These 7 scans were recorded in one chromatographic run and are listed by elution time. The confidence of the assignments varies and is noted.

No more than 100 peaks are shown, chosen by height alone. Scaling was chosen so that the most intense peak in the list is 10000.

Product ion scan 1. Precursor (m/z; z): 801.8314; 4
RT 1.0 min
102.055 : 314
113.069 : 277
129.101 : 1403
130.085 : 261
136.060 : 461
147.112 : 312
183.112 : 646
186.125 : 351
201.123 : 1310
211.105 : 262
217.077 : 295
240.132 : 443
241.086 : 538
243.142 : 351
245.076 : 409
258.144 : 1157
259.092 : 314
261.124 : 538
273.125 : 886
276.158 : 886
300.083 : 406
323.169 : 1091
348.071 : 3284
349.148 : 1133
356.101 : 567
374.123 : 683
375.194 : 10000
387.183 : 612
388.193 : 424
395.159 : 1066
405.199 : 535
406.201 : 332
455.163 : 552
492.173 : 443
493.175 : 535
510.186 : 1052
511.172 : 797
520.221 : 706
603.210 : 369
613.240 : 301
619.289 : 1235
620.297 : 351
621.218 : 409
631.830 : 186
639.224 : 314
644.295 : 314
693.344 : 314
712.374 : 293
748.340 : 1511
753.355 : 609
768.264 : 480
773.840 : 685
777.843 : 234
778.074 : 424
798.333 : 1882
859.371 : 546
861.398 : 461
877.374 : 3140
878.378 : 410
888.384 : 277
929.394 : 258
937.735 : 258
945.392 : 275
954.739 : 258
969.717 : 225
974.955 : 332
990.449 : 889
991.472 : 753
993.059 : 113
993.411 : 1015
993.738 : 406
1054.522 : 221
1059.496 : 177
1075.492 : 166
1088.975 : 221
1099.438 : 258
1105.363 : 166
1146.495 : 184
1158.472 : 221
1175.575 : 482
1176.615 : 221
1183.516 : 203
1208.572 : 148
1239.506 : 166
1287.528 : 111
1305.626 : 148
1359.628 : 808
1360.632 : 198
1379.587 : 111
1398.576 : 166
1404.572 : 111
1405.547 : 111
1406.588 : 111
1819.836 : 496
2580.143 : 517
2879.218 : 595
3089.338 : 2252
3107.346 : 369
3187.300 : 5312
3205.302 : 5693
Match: unassigned

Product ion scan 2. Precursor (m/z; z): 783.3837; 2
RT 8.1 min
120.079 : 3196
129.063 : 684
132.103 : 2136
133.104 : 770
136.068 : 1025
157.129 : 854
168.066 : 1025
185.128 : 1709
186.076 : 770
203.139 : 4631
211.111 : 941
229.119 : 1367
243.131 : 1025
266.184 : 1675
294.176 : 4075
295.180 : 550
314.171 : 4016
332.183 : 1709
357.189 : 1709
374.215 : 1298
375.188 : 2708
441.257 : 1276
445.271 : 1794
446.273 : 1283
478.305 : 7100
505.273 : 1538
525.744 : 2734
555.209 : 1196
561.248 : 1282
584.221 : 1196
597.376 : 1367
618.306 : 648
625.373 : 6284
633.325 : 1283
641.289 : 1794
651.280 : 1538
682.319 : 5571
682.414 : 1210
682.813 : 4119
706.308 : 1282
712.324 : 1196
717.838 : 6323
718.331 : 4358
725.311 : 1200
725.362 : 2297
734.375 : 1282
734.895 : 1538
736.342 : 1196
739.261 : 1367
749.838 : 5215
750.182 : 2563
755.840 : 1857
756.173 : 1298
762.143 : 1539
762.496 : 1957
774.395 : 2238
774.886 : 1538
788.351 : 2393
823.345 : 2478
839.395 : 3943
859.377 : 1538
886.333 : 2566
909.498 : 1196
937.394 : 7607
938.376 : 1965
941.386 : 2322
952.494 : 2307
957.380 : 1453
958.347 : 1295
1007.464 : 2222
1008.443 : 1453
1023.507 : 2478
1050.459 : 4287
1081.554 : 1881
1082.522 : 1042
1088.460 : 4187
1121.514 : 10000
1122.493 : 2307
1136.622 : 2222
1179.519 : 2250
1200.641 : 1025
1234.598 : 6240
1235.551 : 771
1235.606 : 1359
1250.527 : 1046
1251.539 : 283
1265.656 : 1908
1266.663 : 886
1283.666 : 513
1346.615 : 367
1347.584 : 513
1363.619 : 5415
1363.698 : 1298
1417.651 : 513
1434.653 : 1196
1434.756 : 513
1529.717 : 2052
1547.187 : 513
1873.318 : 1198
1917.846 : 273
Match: LAPPVFGS(+79.97)SANLEAL
Conf.: low
Runners-up: LAPPVFGSS(+79.97)ANLEAL - low
Fragment matches for the first candidate: y(1) = 132.103 | y(2) = 203.139 | y(3) = 332.183 | y(4) = 445.271 | y(9) = 941.386 | y(10) = 1088.460 | b(2) = 185.128 | b(5) = 478.305 | b(6) = 625.373 | b(10) = 1007.464 | b(11) = 1121.514 | b(12) = 1234.598 | b(13) = 1363.619 | b(14) = 1434.653 | y(3)-H2O = 314.171 | y(13)-H3PO4 = 1283.666 | b(10)-H3PO4 = 909.498 | b(11)-H3PO4 = 1023.507 | b(12)-H3PO4 = 1136.622 | b(13)-H3PO4 = 1265.656 | b(13)-NH3 = 1346.615 | b(14)-NH3 = 1417.651 | a(6) = 597.376 | precursor-H2O++ = 774.395 | precursor-NH3++ = 774.886 | immonium F = 120.079 | b(12) M+1 = 1235.606 | b(13)-H3PO4 M+1 = 1266.663

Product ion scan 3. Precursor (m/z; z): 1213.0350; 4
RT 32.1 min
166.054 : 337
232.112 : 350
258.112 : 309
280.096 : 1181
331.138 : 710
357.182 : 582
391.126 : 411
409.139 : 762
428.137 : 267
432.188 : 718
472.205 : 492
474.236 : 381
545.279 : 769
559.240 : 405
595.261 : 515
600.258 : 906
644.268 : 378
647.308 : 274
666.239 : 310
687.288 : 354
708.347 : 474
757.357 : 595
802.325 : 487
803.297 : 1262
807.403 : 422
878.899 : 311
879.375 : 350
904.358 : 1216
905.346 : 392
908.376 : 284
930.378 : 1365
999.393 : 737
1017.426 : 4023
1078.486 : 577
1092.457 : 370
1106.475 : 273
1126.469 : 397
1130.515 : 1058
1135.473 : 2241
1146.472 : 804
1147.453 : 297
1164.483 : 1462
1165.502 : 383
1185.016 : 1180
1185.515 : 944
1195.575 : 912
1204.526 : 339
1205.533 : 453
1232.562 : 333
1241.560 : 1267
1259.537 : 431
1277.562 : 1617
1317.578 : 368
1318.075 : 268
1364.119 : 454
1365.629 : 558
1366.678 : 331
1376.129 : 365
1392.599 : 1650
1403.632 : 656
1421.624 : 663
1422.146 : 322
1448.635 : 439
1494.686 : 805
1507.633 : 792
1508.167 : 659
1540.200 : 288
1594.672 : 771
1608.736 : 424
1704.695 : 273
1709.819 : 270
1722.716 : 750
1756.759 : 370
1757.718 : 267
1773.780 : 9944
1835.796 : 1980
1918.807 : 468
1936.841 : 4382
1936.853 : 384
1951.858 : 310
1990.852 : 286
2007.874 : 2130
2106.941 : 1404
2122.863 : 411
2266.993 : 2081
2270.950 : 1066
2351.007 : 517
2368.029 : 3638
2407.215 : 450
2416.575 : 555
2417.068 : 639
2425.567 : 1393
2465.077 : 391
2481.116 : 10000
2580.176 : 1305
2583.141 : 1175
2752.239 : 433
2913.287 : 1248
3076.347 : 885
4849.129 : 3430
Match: AGEVDQSDQSFLDDSQIDDGFVLTC(+57.02)VAYPASDC(+57.02)IILTHQEENM(+15.99)
Conf.: fairly high
Fragment matches: y(1) = 166.054 | y(2) = 280.096 | y(3) = 409.139 | y(5) = 666.239 | y(6) = 803.297 | y(7) = 904.358 | y(9) = 1130.515 | y(11) = 1403.632 | y(15) = 1773.780 | y(16) = 1936.841 | y(17) = 2007.874 | y(18) = 2106.941 | y(19) = 2266.993 | y(20) = 2368.029 | y(21) = 2481.116 | y(22) = 2580.176 | y(23)++ = 1364.119 | b(3) = 258.112 | b(4) = 357.182 | b(5) = 472.205 | b(6) = 600.258 | b(7) = 687.288 | b(8) = 802.325 | b(9) = 930.378 | b(10) = 1017.426 | b(11) = 1164.483 | b(12) = 1277.562 | b(13) = 1392.599 | b(14) = 1507.633 | b(15) = 1594.672 | b(16) = 1722.716 | b(17) = 1835.796 | b(20) = 2122.863 | b(24) = 2583.141 | b(27) = 2913.287 | b(28) = 3076.347 | y(3)-H2O = 391.126 | y(15)-NH3 = 1756.759 | y(16)-H2O = 1918.807 | y(17)-NH3 = 1990.852 | y(21)-NH3++ = 1232.562 | y(34)-NH3++ = 1951.858 | b(10)-H2O = 999.393 | b(11)-H2O = 1146.472 | b(11)-NH3 = 1147.453 | b(12)-H2O = 1259.537 | b(16)-H2O = 1704.695 | b(22)-H2O = 2351.007 | b(23)-NH3 = 2465.077 | precursor = 4849.129 | internal-TC(+57.02)VA = 432.188 | internal-VLTC(+57.02) = 474.236 | internal-PASDC(+57.02)I = 644.268

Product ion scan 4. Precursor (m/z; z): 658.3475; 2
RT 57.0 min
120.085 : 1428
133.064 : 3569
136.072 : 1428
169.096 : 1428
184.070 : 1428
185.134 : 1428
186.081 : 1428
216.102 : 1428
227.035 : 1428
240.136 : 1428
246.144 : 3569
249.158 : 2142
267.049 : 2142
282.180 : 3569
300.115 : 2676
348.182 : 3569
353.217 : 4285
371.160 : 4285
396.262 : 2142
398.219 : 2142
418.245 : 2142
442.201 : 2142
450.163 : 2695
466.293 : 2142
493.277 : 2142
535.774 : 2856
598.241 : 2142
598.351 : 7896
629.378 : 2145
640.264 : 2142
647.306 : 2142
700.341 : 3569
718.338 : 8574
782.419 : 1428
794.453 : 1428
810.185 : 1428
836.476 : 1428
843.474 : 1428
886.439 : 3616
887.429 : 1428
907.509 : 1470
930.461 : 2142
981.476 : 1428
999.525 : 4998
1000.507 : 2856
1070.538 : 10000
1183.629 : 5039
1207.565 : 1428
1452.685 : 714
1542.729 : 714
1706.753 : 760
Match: LYAPDSAPALAIN
Conf.: low
Runners-up: LYAPDSAPALALN - low
Fragment matches for the first candidate: y(2) = 246.144 | y(6) = 598.351 | b(6) = 647.306 | b(7) = 718.338 | b(9) = 886.439 | b(10) = 999.525 | b(11) = 1070.538 | b(12) = 1183.629 | b(7)-H2O = 700.341 | a(2) = 249.158 | internal-APA = 240.136 | internal-PAL = 282.180 | internal-APAL = 353.217

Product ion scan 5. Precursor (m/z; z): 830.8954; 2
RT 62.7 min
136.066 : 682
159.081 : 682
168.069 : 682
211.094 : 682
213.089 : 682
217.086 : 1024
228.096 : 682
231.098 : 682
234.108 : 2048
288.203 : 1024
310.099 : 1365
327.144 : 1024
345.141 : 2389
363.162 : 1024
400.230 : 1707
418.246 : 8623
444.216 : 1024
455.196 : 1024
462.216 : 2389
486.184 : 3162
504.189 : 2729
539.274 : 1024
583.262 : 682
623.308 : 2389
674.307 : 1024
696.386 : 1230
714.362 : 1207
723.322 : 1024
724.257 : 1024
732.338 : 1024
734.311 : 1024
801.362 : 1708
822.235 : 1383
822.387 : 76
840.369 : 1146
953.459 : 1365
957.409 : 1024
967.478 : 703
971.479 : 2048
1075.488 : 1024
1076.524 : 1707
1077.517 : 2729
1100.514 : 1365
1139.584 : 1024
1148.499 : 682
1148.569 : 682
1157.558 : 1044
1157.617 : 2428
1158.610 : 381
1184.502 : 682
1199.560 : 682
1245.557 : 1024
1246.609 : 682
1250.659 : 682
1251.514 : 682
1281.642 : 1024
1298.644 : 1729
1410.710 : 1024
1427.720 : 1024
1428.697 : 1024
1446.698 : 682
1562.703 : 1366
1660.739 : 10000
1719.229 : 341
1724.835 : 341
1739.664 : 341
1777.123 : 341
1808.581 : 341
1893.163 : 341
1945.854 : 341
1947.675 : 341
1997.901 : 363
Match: EESGTPSLGLEVVETN
Conf.: fairly high
Fragment matches: y(2) = 234.108 | y(4) = 462.216 | y(11) = 1157.617 | b(5) = 504.189 | b(8) = 801.362 | b(10) = 971.479 | b(11) = 1100.514 | b(12) = 1199.560 | b(13) = 1298.644 | y(3)-H2O = 345.141 | y(4)-H2O = 444.216 | y(11)-H2O = 1139.584 | b(5)-H2O = 486.184 | b(9)-H2O = 840.369 | b(10)-H2O = 953.459 | a(2) = 231.098 | precursor-NH3++ = 822.387 | y(11) M+1 = 1158.610

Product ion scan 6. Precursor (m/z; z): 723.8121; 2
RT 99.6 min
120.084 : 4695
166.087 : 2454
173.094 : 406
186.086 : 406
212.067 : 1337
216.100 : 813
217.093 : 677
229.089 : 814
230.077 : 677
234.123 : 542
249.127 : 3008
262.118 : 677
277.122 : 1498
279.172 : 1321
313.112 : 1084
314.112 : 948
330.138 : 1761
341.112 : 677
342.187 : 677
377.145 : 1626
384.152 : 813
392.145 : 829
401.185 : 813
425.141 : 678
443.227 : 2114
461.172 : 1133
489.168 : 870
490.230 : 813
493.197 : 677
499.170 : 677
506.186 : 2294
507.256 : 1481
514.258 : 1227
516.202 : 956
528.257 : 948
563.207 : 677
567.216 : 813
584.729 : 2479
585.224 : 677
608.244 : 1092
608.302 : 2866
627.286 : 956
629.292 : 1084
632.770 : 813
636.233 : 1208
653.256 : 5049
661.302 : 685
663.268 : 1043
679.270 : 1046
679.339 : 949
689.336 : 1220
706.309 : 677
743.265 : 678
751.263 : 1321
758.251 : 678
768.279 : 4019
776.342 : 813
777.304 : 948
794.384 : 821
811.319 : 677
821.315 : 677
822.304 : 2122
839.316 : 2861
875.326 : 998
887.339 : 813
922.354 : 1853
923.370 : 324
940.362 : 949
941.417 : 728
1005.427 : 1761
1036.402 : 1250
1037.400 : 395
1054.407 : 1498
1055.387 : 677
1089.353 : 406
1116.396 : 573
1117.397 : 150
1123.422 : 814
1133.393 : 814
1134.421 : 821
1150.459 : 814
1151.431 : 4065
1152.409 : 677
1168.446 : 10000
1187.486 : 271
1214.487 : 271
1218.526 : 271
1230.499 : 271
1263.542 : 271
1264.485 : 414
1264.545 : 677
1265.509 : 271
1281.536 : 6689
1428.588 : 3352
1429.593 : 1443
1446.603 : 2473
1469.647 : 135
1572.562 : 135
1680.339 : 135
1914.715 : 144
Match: FEDNFDATNNLF
Conf.: high
Fragment matches: y(1) = 166.087 | y(2) = 279.172 | y(4) = 507.256 | y(5) = 608.302 | y(6) = 679.339 | b(2) = 277.122 | b(3) = 392.145 | b(4) = 506.186 | b(5) = 653.256 | b(6) = 768.279 | b(7) = 839.316 | b(8) = 940.362 | b(9) = 1054.407 | b(10) = 1168.446 | b(11) = 1281.536 | y(4)-NH3 = 490.230 | b(4)-NH3 = 489.168 | b(5)-NH3 = 636.233 | b(6)-NH3 = 751.263 | b(7)-H2O = 821.315 | b(7)-NH3 = 822.304 | b(8)-H2O = 922.354 | b(9)-H2O = 1036.402 | b(10)-H2O = 1150.459 | b(10)-NH3 = 1151.431 | b(11)-H2O = 1263.542 | a(2) = 249.127 | a(7) = 811.319 | internal-AT = 173.094 | internal-TN = 216.100 | internal-DN = 230.077 | internal-NF-CO = 234.123 | internal-NF = 262.118 | internal-TNN = 330.138 | internal-DNF = 377.145 | internal-TNNL = 443.227 | immonium F = 120.084 | b(9)-H2O M+1 = 1037.400

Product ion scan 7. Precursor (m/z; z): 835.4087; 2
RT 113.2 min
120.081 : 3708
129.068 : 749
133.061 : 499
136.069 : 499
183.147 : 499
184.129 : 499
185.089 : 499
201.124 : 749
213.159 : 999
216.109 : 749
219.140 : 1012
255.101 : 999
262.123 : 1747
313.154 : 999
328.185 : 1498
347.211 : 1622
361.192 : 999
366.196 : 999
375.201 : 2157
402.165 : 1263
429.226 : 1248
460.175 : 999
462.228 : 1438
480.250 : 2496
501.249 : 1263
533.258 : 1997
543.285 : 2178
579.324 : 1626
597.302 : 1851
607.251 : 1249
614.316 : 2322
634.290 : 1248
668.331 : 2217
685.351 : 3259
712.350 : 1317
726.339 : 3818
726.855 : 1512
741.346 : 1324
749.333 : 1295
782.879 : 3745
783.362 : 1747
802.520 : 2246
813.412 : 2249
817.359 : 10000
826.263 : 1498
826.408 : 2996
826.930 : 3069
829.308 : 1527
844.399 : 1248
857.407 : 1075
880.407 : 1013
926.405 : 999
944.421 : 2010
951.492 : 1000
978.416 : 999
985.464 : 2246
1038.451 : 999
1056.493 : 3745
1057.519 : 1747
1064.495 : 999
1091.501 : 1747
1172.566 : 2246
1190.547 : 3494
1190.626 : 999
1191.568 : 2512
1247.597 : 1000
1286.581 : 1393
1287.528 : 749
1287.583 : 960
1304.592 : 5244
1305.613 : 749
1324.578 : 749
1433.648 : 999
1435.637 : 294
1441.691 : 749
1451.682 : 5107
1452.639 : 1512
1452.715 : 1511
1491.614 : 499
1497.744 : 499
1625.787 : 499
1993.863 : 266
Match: LVDTNAAGDSFVGGFLS
Conf.: high
Fragment matches: y(3) = 366.196 | y(5) = 480.250 | y(6) = 579.324 | y(8) = 813.412 | y(10) = 985.464 | y(11) = 1056.493 | b(2) = 213.159 | b(3) = 328.185 | b(4) = 429.226 | b(5) = 543.285 | b(6) = 614.316 | b(7) = 685.351 | b(9) = 857.407 | b(10) = 944.421 | b(11) = 1091.501 | b(12) = 1190.547 | b(13) = 1247.597 | b(14) = 1304.592 | b(15) = 1451.682 | y(2)-H2O = 201.124 | y(5)-H2O = 462.228 | b(7)-NH3 = 668.331 | b(10)-H2O = 926.405 | b(12)-H2O = 1172.566 | b(14)-H2O = 1286.581 | b(15)-H2O = 1433.648 | precursor-H2O++ = 826.408 | internal-AG = 129.068 | internal-GGFL = 375.201 | internal-DTNA = 402.165 | immonium F = 120.081 | b(14)-H2O M+1 = 1287.583

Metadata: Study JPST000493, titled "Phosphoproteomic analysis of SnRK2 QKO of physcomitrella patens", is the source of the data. The study looks for phosphoproteins that act downstream of SnRK2 protein kinases in abscisic acid (ABA) signalling in the moss Physcomitrella patens. Phosphoproteomes of a SnRK2 quadruple knockout mutant were measured by label-free LC-MS/MS, presumably alongside wild type. Recorded for this sample: organism: Physcomitrella patens. Protease: trypsin. Tandem mass spectra were obtained on TripleTOF 5600.